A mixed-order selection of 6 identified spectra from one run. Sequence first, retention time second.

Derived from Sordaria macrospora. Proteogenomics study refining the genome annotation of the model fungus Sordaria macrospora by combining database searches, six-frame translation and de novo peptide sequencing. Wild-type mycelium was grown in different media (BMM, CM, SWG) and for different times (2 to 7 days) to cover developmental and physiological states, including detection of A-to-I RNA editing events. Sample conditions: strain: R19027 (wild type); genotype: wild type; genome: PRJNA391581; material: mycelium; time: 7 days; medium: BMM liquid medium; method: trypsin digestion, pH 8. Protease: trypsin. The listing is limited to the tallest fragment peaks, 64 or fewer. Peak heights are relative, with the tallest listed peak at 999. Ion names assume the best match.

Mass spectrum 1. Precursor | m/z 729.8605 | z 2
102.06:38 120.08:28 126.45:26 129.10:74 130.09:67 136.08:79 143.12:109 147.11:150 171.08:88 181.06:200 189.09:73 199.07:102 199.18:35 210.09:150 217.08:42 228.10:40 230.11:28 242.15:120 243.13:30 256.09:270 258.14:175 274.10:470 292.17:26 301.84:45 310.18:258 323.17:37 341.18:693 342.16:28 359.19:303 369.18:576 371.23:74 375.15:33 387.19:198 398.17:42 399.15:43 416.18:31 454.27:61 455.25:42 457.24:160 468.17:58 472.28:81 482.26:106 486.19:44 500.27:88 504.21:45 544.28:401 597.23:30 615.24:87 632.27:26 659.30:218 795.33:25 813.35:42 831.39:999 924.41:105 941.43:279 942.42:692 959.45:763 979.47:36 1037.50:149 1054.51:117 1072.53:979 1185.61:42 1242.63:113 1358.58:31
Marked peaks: 147.11 (y1+), 310.18 (y2+), 457.24 (y3+), 544.28 (y4+), 659.30 (y5+), 831.39 (y7+), 959.45 (y8+), 1072.53 (y9+), 1185.61 (y10+), 1242.63 (y11+), 217.08 (b2+), 274.10 (b3+), 387.19 (b4+), 500.27 (b5+), 129.10 (y1-H2O+), 130.09 (y1-NH3+), 292.17 (y2-H2O+), 941.43 (y8-H2O+), 942.42 (y8-NH3+), 1054.51 (y9-H2O+), 199.07 (b2-H2O+), 256.09 (b3-H2O+), 369.18 (b4-H2O+), 482.26 (b5-H2O+), 102.06 (a1+), 189.09 (a2+), 359.19 (a4+), 472.28 (a5+), 230.11 (internal QT), 242.15 (internal LQ), 258.14 (internal SGL), 371.23 (internal SGLL), 375.15 (internal TAN[Deamidated]S), 398.17 (internal SFY), 416.18 (internal QTAN[Deamidated]), 120.08 (imm F), 136.08 (imm Y)
Call: ESGLLQTAN[Deamidated]SFYK
How sure: 0.99
Next best: n/a
Retention time: 56.9 min

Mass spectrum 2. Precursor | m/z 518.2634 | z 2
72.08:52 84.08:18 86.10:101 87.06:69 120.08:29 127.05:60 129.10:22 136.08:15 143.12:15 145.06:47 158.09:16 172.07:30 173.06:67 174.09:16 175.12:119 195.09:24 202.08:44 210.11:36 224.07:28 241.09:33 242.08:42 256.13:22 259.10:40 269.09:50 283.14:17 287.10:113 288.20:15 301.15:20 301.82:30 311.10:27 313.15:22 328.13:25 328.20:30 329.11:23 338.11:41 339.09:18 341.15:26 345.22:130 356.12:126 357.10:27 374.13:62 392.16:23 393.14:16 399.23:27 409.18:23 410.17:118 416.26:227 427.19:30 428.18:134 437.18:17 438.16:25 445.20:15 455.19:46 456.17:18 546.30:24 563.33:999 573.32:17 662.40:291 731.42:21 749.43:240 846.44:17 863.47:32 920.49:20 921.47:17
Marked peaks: 175.12 (y1+), 288.20 (y2+), 345.22 (y3+), 416.26 (y4+), 563.33 (y5+), 662.40 (y6+), 749.43 (y7+), 863.47 (y8+), 920.49 (y9+), 173.06 (b2+), 287.10 (b3+), 374.13 (b4+), 158.09 (y1-NH3+), 328.20 (y3-NH3+), 399.23 (y4-NH3+), 546.30 (y5-NH3+), 731.42 (y7-H2O+), 846.44 (y8-NH3+), 269.09 (b3-H2O+), 356.12 (b4-H2O+), 357.10 (b4-NH3+), 455.19 (b5-H2O+), 456.17 (b5-NH3+), 145.06 (a2+), 259.10 (a3+), 172.07 (internal GN), 174.09 (internal NS-CO), 202.08 (internal NS), 283.14 (internal NSV-H2O), 301.15 (internal NSV), 72.08 (imm V), 86.10 (imm L/I), 87.06 (imm N), 120.08 (imm F)
Call: N[Deamidated]GNSVFAGIR
How sure: 0.99
Next best: n/a
Retention time: 49.6 min

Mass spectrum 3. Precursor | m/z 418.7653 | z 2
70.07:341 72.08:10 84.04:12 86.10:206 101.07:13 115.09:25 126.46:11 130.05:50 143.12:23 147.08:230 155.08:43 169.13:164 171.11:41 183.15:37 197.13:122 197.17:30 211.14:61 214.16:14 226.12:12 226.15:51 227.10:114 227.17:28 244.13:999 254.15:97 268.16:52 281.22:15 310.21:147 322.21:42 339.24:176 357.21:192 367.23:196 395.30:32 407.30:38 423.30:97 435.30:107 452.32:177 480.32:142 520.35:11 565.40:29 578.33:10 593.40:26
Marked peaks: 147.08 (y1+), 244.13 (y2+), 357.21 (y3+), 171.11 (b2+), 268.16 (b3+), 367.23 (b4+), 480.32 (b5+), 593.40 (b6+), 130.05 (y1-NH3+), 226.12 (y2-H2O+), 227.10 (y2-NH3+), 143.12 (a2+), 339.24 (a4+), 452.32 (a5+), 155.08 (internal GP), 169.13 (internal PV-CO), 183.15 (internal LP-CO), 197.13 (internal PV), 211.14 (internal LP), 227.17 (internal IL), 254.15 (internal GPV), 310.21 (internal PVI), 423.30 (internal PVIL), 520.35 (internal PVILP), 70.07 (imm P), 72.08 (imm V), 84.04 (imm Q-NH3), 86.10 (imm L/I), 101.07 (imm Q)
Call: LGPVILPQ
How sure: 0.99
Next best: n/a
Retention time: 68.3 min

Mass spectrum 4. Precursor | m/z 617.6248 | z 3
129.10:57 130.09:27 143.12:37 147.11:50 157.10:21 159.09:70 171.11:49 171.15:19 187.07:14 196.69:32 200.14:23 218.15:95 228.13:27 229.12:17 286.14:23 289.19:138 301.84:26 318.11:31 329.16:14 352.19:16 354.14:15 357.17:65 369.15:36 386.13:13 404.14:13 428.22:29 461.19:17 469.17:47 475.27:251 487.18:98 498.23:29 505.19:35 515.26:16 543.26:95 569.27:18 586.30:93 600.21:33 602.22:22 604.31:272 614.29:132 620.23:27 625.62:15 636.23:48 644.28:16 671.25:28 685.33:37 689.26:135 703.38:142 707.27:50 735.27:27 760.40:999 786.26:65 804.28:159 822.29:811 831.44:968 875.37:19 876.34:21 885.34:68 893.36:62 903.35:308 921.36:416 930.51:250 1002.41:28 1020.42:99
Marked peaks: 147.11 (y1+), 218.15 (y2+), 289.19 (y3+), 475.27 (y4+), 604.31 (y5+), 703.38 (y6+), 352.19 (y6++), 760.40 (y7+), 831.44 (y8+), 930.51 (y9+), 404.14 (b5+), 505.19 (b6+), 636.23 (b7+), 707.27 (b8+), 822.29 (b9+), 921.36 (b10+), 1020.42 (b11+), 130.09 (y1-NH3+), 200.14 (y2-H2O+), 586.30 (y5-H2O+), 386.13 (b5-H2O+), 487.18 (b6-H2O+), 689.26 (b8-H2O+), 804.28 (b9-H2O+), 903.35 (b10-H2O+), 1002.41 (b11-H2O+), 893.36 (a10+), 143.12 (internal VA-CO), 157.10 (internal GV), 171.11 (internal VA), 187.07 (internal AD), 228.13 (internal VAG), 229.12 (internal VE), 286.14 (internal ADV), 318.11 (internal MAD), 329.16 (internal WAA), 357.17 (internal AGVE), 159.09 (imm W)
Call: SN[Deamidated]GSGTMADVVAGVEWAAK
How sure: 0.95
Next best: n/a
Retention time: 77.4 min

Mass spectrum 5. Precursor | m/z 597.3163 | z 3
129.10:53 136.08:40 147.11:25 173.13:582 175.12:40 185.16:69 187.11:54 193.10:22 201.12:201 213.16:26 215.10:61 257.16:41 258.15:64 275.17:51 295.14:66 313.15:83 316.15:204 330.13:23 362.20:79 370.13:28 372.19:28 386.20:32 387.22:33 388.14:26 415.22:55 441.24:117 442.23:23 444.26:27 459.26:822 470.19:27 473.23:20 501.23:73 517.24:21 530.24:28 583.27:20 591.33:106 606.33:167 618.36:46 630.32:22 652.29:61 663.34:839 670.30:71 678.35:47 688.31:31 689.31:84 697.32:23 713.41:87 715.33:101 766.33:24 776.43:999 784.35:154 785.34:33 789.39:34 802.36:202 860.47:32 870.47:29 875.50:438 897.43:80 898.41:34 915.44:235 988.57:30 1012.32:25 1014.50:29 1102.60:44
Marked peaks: 147.11 (y1+), 275.17 (y2+), 362.20 (y3+), 459.26 (y4+), 606.33 (y5+), 663.34 (y6+), 776.43 (y7+), 875.50 (y8+), 988.57 (y9+), 1102.60 (y10+), 201.12 (b2+), 316.15 (b3+), 415.22 (b4+), 530.24 (b5+), 688.31 (b7+), 802.36 (b8+), 915.44 (b9+), 1014.50 (b10+), 129.10 (y1-H2O+), 257.16 (y2-H2O+), 258.15 (y2-NH3+), 441.24 (y4-H2O+), 442.23 (y4-NH3+), 670.30 (b7-H2O+), 784.35 (b8-H2O+), 785.34 (b8-NH3+), 897.43 (b9-H2O+), 898.41 (b9-NH3+), 173.13 (a2+), 387.22 (a4+), 185.16 (internal IV-CO), 187.11 (internal DV-CO), 213.16 (internal IV), 215.10 (internal DV), 295.14 (internal PSQ-H2O), 313.15 (internal PSQ), 330.13 (internal DVD), 386.20 (internal GTNI), 388.14 (internal DGTN)
Call: SLDVDGTNIVLGFPSQK
How sure: 0.99
Next best: n/a
Retention time: 74.7 min

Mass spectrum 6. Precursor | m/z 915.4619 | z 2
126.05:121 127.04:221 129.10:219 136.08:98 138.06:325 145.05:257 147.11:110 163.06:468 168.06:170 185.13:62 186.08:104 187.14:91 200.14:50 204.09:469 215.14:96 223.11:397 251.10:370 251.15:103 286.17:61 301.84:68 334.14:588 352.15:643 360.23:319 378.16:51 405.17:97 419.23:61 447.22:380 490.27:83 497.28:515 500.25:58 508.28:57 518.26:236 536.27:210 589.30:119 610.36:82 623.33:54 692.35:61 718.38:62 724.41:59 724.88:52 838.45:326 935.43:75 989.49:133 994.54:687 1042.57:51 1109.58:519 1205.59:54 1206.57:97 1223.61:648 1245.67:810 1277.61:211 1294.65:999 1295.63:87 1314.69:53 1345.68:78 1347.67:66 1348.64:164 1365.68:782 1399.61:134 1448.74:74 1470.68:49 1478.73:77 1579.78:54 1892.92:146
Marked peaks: 147.11 (y1+), 360.23 (y4+), 497.28 (y5+), 610.36 (y6+), 724.41 (y7+), 838.45 (y8+), 994.54 (y10+), 1109.58 (y11+), 1223.61 (y12+), 1294.65 (y13+), 1365.68 (y14+), 251.10 (b2+), 352.15 (b3+), 536.27 (b5+), 1470.68 (b14+), 129.10 (y1-H2O+), 286.17 (y3-NH3+), 1206.57 (y12-NH3+), 1277.61 (y13-NH3+), 1348.64 (y14-NH3+), 334.14 (b3-H2O+), 447.22 (b4-H2O+), 518.26 (b5-H2O+), 589.30 (b6-H2O+), 223.11 (a2+), 508.28 (a5+), 185.13 (internal LA), 187.14 (internal TL-CO), 215.14 (internal TL), 251.15 (internal LH), 136.08 (imm Y)
Call: SYTLAANN[Deamidated]GVNNLHGGVK
How sure: 0.99
Next best: n/a
Retention time: 32.6 min